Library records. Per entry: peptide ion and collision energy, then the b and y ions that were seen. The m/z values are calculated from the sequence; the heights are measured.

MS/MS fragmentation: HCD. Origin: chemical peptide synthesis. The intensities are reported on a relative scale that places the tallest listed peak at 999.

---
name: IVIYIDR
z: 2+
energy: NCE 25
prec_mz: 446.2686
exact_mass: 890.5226
mz_array: [175.12, 213.16, 290.15, 326.24, 340.19, 403.23, 566.29, 679.38, 778.45]
intensity_array: [40, 380, 10, 30, 70, 100, 330, 999, 140]
label: ["y1", "b2", "y2", "b3", "y5^2", "y3", "y4", "y5", "y6"]

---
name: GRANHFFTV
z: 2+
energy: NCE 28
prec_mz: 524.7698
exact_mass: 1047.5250
mz_array: [118.09, 219.13, 268.64, 342.17, 366.20, 399.21, 415.71, 466.23, 536.27, 650.33, 683.34, 830.41, 931.45]
intensity_array: [20, 260, 300, 999, 60, 50, 669, 320, 679, 10, 370, 180, 10]
label: ["y1", "y2", "b5^2", "b6^2", "y3", "b4", "b7^2", "b8^2", "b5", "y5", "b6", "b7", "b8"]

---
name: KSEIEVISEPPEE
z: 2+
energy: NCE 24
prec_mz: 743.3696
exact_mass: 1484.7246
mz_array: [148.06, 374.16, 458.26, 471.21, 556.80, 587.30, 600.25, 605.32, 686.37, 799.46, 800.37, 886.49, 1015.53, 1112.58]
intensity_array: [30, 140, 30, 999, 30, 30, 30, 20, 130, 160, 30, 40, 480, 50]
label: ["y1", "y3", "b4", "y4", "b10^2", "b5", "y5", "b11^2", "b6", "b7", "y7", "b8", "b9", "b10"]